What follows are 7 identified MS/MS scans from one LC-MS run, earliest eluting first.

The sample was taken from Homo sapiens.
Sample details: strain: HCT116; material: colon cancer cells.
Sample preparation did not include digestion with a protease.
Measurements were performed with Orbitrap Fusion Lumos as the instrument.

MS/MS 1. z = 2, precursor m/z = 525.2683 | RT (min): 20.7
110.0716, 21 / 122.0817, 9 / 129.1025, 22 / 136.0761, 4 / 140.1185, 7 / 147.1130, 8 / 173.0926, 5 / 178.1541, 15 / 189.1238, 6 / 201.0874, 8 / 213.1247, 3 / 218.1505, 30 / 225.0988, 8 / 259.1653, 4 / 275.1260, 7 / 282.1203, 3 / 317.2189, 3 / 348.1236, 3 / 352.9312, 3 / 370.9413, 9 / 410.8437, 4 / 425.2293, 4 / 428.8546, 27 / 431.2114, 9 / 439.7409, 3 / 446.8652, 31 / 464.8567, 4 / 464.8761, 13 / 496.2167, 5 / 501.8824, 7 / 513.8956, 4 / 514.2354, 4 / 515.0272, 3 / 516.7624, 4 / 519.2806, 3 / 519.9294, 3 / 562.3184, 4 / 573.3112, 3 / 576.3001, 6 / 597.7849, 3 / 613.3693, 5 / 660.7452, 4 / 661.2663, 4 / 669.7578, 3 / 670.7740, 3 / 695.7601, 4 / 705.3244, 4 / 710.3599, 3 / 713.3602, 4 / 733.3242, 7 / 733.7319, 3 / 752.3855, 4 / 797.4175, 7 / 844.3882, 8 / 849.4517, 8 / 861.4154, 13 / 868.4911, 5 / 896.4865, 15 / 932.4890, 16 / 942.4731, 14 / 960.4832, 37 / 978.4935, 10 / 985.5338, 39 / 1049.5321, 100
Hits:
1) AEM(ox)EKQKVA | very strong, 99%
Theoretical neutral mass: 1048.5223 Da
Precursor error: -0.2 ppm
From protein: Tyrosine-protein phosphatase non-receptor type 23 (PTPN23, Q9H3S7)
Fragment matches:
110.0716, 21 ? / 122.0817, 9 ? / 129.1025, 22 ? / 136.0761, 4 ? / 140.1185, 7 ? / 147.1130, 8 ? / 173.0926, 5 a2 / 178.1541, 15 ? / 189.1238, 6 y2 / 201.0874, 8 b2 / 213.1247, 3 ? / 218.1505, 30 ? / 225.0988, 8 ? / 259.1653, 4 ? / 275.1260, 7 ? / 282.1203, 3 ? / 317.2189, 3 y3 / 348.1236, 3 b3 / 352.9312, 3 ? / 370.9413, 9 ? / 410.8437, 4 ? / 425.2293, 4 y7^2+ / 428.8546, 27 ? / 431.2114, 9 b7^2+ / 439.7409, 3 ? / 446.8652, 31 ? / 464.8567, 4 ? / 464.8761, 13 ? / 496.2167, 5 ? / 501.8824, 7 ? / 513.8956, 4 ? / 514.2354, 4 ? / 515.0272, 3 ? / 516.7624, 4 ? / 519.2806, 3 ? / 519.9294, 3 ? / 562.3184, 4 ? / 573.3112, 3 ? / 576.3001, 6 ? / 597.7849, 3 ? / 613.3693, 5 ? / 660.7452, 4 ? / 661.2663, 4 ? / 669.7578, 3 ? / 670.7740, 3 ? / 695.7601, 4 ? / 705.3244, 4 a6 / 710.3599, 3 ? / 713.3602, 4 ? / 733.3242, 7 b6 / 733.7319, 3 ? / 752.3855, 4 ? / 797.4175, 7 b7-CH4SO / 844.3882, 8 b7-NH3 / 849.4517, 8 y7 / 861.4154, 13 b7 / 868.4911, 5 ? / 896.4865, 15 b8-CH4SO / 932.4890, 16 a8 / 942.4731, 14 b8-H2O / 960.4832, 37 b8 / 978.4935, 10 y8 / 985.5338, 39 ? / 1049.5321, 100 parent

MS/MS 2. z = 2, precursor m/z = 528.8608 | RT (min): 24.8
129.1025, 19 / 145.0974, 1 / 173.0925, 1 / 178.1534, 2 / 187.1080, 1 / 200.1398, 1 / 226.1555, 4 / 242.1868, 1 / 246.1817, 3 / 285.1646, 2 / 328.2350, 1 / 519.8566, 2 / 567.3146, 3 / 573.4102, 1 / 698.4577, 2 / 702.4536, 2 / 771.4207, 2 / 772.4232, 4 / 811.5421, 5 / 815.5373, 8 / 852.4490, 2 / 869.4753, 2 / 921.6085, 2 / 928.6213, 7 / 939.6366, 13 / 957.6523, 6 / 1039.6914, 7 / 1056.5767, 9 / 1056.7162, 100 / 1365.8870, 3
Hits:
1) KLLEKAKKV | very strong, 98%
Theoretical neutral mass: 1055.7067 Da
Precursor error: +0.4 ppm
From protein: Dimethyladenosine transferase (DIMT1, Q9UNQ2)
Fragment matches:
129.1025, 19 ? / 145.0974, 1 ? / 173.0925, 1 ? / 178.1534, 2 ? / 187.1080, 1 ? / 200.1398, 1 ? / 226.1555, 4 ? / 242.1868, 1 b2 / 246.1817, 3 y2 / 285.1646, 2 ? / 328.2350, 1 int. KAK / 519.8566, 2 parent-H2O^2+ / 567.3146, 3 ? / 573.4102, 1 y5 / 698.4577, 2 ? / 702.4536, 2 y6 / 771.4207, 2 ? / 772.4232, 4 ? / 811.5421, 5 b7 / 815.5373, 8 y7 / 852.4490, 2 ? / 869.4753, 2 ? / 921.6085, 2 ? / 928.6213, 7 y8 / 939.6366, 13 b8 / 957.6523, 6 ? / 1039.6914, 7 ? / 1056.5767, 9 ? / 1056.7162, 100 parent / 1365.8870, 3 ?

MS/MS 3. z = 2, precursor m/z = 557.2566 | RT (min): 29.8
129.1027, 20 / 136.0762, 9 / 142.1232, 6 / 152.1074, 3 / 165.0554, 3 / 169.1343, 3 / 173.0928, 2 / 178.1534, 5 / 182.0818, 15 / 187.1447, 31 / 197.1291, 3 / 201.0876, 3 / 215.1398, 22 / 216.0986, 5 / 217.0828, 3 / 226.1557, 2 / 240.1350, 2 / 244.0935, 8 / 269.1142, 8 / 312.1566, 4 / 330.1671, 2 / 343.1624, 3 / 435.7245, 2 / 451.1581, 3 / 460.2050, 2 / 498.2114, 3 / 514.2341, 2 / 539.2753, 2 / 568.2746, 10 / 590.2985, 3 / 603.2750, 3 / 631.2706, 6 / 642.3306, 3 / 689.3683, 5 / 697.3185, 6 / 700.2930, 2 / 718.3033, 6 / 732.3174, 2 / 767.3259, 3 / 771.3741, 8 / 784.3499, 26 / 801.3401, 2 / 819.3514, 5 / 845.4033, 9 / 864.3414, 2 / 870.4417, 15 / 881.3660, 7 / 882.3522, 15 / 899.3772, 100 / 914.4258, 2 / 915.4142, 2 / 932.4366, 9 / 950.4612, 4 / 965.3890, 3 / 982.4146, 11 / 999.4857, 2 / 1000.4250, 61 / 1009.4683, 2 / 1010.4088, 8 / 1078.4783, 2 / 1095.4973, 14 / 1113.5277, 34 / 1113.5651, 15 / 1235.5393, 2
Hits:
1) LTDSEKGNSY | very strong, 99%
Theoretical neutral mass: 1112.4986 Da
Precursor error: +0.1 ppm
From protein: Ras-specific guanine nucleotide-releasing factor RalGPS2 (RALGPS2, Q86X27)
Fragment matches:
129.1027, 20 ? / 136.0762, 9 immonium Y / 142.1232, 6 ? / 152.1074, 3 ? / 165.0554, 3 ? / 169.1343, 3 ? / 173.0928, 2 ? / 178.1534, 5 ? / 182.0818, 15 y1 / 187.1447, 31 a2 / 197.1291, 3 b2-H2O / 201.0876, 3 ? / 215.1398, 22 b2 / 216.0986, 5 ? / 217.0828, 3 int. TD / 226.1557, 2 ? / 240.1350, 2 ? / 244.0935, 8 ? / 269.1142, 8 y2 / 312.1566, 4 b3-H2O / 330.1671, 2 b3 / 343.1624, 3 ? / 435.7245, 2 ? / 451.1581, 3 ? / 460.2050, 2 int. DSEK / 498.2114, 3 ? / 514.2341, 2 ? / 539.2753, 2 ? / 568.2746, 10 y5 / 590.2985, 3 ? / 603.2750, 3 ? / 631.2706, 6 ? / 642.3306, 3 ? / 689.3683, 5 ? / 697.3185, 6 y6 / 700.2930, 2 ? / 718.3033, 6 ? / 732.3174, 2 ? / 767.3259, 3 y7-NH3 / 771.3741, 8 ? / 784.3499, 26 y7 / 801.3401, 2 ? / 819.3514, 5 ? / 845.4033, 9 b8 / 864.3414, 2 ? / 870.4417, 15 ? / 881.3660, 7 y8-H2O / 882.3522, 15 y8-NH3 / 899.3772, 100 y8 / 914.4258, 2 b9-H2O / 915.4142, 2 b9-NH3 / 932.4366, 9 b9 / 950.4612, 4 ? / 965.3890, 3 ? / 982.4146, 11 y9-H2O / 999.4857, 2 ? / 1000.4250, 61 y9 / 1009.4683, 2 ? / 1010.4088, 8 ? / 1078.4783, 2 ? / 1095.4973, 14 ? / 1113.5277, 34 ? / 1113.5651, 15 ? / 1235.5393, 2 ?

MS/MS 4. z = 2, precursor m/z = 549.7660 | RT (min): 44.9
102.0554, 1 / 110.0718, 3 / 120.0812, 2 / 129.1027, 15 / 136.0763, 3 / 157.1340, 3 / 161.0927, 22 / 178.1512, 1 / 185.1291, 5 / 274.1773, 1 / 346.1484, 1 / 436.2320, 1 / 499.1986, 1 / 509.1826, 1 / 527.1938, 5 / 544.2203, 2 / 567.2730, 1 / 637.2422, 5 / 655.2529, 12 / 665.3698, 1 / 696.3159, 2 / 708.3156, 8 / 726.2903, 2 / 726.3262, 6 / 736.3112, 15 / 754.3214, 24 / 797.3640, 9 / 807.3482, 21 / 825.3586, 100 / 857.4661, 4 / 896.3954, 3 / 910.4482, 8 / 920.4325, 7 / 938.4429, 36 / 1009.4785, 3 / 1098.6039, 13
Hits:
1) EEMHQVAIAA | very strong, 99%
Theoretical neutral mass: 1097.5175 Da
Precursor error: -0.1 ppm
From protein: Nuclear pore complex protein Nup85 (NUP85, Q9BW27)
Fragment matches:
102.0554, 1 a1 / 110.0718, 3 immonium H / 120.0812, 2 ? / 129.1027, 15 ? / 136.0763, 3 ? / 157.1340, 3 int. AI-CO / 161.0927, 22 y2 / 178.1512, 1 ? / 185.1291, 5 int. AI / 274.1773, 1 y3 / 346.1484, 1 ? / 436.2320, 1 int. HQVA / 499.1986, 1 a4 / 509.1826, 1 b4-H2O / 527.1938, 5 b4 / 544.2203, 2 ? / 567.2730, 1 ? / 637.2422, 5 b5-H2O / 655.2529, 12 b5 / 665.3698, 1 ? / 696.3159, 2 ? / 708.3156, 8 ? / 726.2903, 2 ? / 726.3262, 6 a6 / 736.3112, 15 b6-H2O / 754.3214, 24 b6 / 797.3640, 9 a7 / 807.3482, 21 b7-H2O / 825.3586, 100 b7 / 857.4661, 4 ? / 896.3954, 3 ? / 910.4482, 8 a8 / 920.4325, 7 b8-H2O / 938.4429, 36 b8 / 1009.4785, 3 b9 / 1098.6039, 13 ?

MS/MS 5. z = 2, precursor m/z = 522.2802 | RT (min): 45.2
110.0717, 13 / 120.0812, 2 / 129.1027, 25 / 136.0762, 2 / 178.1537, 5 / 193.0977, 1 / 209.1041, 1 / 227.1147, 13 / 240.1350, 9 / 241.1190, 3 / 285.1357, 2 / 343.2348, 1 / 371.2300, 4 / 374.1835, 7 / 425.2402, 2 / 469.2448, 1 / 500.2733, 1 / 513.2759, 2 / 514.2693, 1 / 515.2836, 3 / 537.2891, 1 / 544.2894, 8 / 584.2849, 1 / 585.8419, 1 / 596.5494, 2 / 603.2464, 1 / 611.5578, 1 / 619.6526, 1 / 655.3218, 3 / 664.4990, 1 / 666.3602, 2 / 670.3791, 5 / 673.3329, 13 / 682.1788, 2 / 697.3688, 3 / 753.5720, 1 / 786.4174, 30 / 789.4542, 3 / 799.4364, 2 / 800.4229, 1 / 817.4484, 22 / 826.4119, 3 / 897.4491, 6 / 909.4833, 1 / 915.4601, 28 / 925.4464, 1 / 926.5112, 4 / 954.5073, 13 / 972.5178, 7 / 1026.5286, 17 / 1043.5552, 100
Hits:
1) KEIEGIFHA | very strong, 99%
Theoretical neutral mass: 1042.5447 Da
Precursor error: +1.1 ppm
From protein: Monocarboxylate transporter 1 (SLC16A1, P53985)
Fragment matches:
110.0717, 13 immonium H / 120.0812, 2 immonium F / 129.1027, 25 ? / 136.0762, 2 ? / 178.1537, 5 ? / 193.0977, 1 ? / 209.1041, 1 y2-H2O / 227.1147, 13 y2 / 240.1350, 9 b2-H2O / 241.1190, 3 b2-NH3 / 285.1357, 2 int. FH / 343.2348, 1 a3 / 371.2300, 4 b3 / 374.1835, 7 y3 / 425.2402, 2 ? / 469.2448, 1 b8-NH3^2+ / 500.2733, 1 b4 / 513.2759, 2 parent-H2O^2+ / 514.2693, 1 ? / 515.2836, 3 ? / 537.2891, 1 ? / 544.2894, 8 y5 / 584.2849, 1 ? / 585.8419, 1 ? / 596.5494, 2 ? / 603.2464, 1 ? / 611.5578, 1 ? / 619.6526, 1 ? / 655.3218, 3 y6-H2O / 664.4990, 1 ? / 666.3602, 2 ? / 670.3791, 5 b6 / 673.3329, 13 y6 / 682.1788, 2 ? / 697.3688, 3 ? / 753.5720, 1 ? / 786.4174, 30 y7 / 789.4542, 3 a7 / 799.4364, 2 b7-H2O / 800.4229, 1 b7-NH3 / 817.4484, 22 b7 / 826.4119, 3 ? / 897.4491, 6 y8-H2O / 909.4833, 1 ? / 915.4601, 28 y8 / 925.4464, 1 ? / 926.5112, 4 a8 / 954.5073, 13 b8 / 972.5178, 7 ? / 1026.5286, 17 ? / 1043.5552, 100 parent

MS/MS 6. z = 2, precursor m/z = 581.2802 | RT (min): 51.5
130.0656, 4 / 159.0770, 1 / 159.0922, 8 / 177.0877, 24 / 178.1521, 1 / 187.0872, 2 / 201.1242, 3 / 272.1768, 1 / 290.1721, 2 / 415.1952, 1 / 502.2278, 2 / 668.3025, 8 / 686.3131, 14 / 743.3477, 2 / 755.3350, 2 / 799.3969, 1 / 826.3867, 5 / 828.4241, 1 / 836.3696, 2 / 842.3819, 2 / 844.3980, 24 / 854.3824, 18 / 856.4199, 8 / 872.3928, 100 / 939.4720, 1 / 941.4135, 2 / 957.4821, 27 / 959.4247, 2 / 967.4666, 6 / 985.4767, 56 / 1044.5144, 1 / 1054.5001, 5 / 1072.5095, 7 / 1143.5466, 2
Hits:
1) EERSPSWISA | very strong, 99%
Theoretical neutral mass: 1160.5462 Da
Precursor error: -0.3 ppm
From protein: A-kinase anchor protein 12 (AKAP12, Q02952)
Fragment matches:
130.0656, 4 ? / 159.0770, 1 y2-H2O / 159.0922, 8 immonium W / 177.0877, 24 y2 / 178.1521, 1 ? / 187.0872, 2 ? / 201.1242, 3 int. IS / 272.1768, 1 ? / 290.1721, 2 y3 / 415.1952, 1 b3 / 502.2278, 2 b4 / 668.3025, 8 b6-H2O / 686.3131, 14 b6 / 743.3477, 2 ? / 755.3350, 2 ? / 799.3969, 1 ? / 826.3867, 5 ? / 828.4241, 1 ? / 836.3696, 2 ? / 842.3819, 2 ? / 844.3980, 24 a7 / 854.3824, 18 b7-H2O / 856.4199, 8 ? / 872.3928, 100 b7 / 939.4720, 1 ? / 941.4135, 2 ? / 957.4821, 27 a8 / 959.4247, 2 ? / 967.4666, 6 b8-H2O / 985.4767, 56 b8 / 1044.5144, 1 a9 / 1054.5001, 5 b9-H2O / 1072.5095, 7 b9 / 1143.5466, 2 ?

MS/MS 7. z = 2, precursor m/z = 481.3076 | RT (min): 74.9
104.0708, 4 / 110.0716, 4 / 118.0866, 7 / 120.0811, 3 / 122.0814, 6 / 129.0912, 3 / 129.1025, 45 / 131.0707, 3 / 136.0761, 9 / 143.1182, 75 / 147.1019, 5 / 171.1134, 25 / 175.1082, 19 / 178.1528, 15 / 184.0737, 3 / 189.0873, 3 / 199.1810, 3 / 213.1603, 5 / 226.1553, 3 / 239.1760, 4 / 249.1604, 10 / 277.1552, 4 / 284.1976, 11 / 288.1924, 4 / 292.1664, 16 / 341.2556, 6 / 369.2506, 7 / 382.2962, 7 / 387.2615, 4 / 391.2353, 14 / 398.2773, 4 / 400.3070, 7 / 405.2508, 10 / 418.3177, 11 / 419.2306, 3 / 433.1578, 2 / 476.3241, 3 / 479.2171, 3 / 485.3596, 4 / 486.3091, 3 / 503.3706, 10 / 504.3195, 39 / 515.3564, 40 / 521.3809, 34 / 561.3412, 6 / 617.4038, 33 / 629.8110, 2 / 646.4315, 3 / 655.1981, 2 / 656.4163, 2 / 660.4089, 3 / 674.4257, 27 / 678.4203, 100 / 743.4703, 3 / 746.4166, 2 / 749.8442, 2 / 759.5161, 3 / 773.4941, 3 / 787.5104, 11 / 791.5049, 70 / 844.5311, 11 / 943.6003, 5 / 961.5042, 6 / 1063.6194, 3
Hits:
1) GLLYKVLGV | very strong, 99%
Theoretical neutral mass: 960.6008 Da
Precursor error: -0.2 ppm
From protein: Solute carrier organic anion transporter family member 4A1 (SLCO4A1, Q96BD0)
Fragment matches:
104.0708, 4 ? / 110.0716, 4 ? / 118.0866, 7 y1 / 120.0811, 3 ? / 122.0814, 6 ? / 129.0912, 3 ? / 129.1025, 45 ? / 131.0707, 3 ? / 136.0761, 9 immonium Y / 143.1182, 75 a2 / 147.1019, 5 ? / 171.1134, 25 b2 / 175.1082, 19 y2 / 178.1528, 15 ? / 184.0737, 3 ? / 189.0873, 3 ? / 199.1810, 3 ? / 213.1603, 5 int. VL / 226.1553, 3 ? / 239.1760, 4 ? / 249.1604, 10 int. LY-CO / 277.1552, 4 int. LY / 284.1976, 11 b3 / 288.1924, 4 y3 / 292.1664, 16 int. YK / 341.2556, 6 int. KVL / 369.2506, 7 y4-H2O / 382.2962, 7 ? / 387.2615, 4 y4 / 391.2353, 14 int. YKV / 398.2773, 4 int. KVLG / 400.3070, 7 ? / 405.2508, 10 int. LYK / 418.3177, 11 ? / 419.2306, 3 ? / 433.1578, 2 ? / 476.3241, 3 ? / 479.2171, 3 ? / 485.3596, 4 ? / 486.3091, 3 ? / 503.3706, 10 ? / 504.3195, 39 int. LYKV / 515.3564, 40 y5 / 521.3809, 34 ? / 561.3412, 6 ? / 617.4038, 33 ? / 629.8110, 2 ? / 646.4315, 3 a6 / 655.1981, 2 ? / 656.4163, 2 b6-H2O / 660.4089, 3 ? / 674.4257, 27 b6 / 678.4203, 100 y6 / 743.4703, 3 ? / 746.4166, 2 ? / 749.8442, 2 ? / 759.5161, 3 a7 / 773.4941, 3 ? / 787.5104, 11 b7 / 791.5049, 70 y7 / 844.5311, 11 b8 / 943.6003, 5 ? / 961.5042, 6 ? / 1063.6194, 3 ?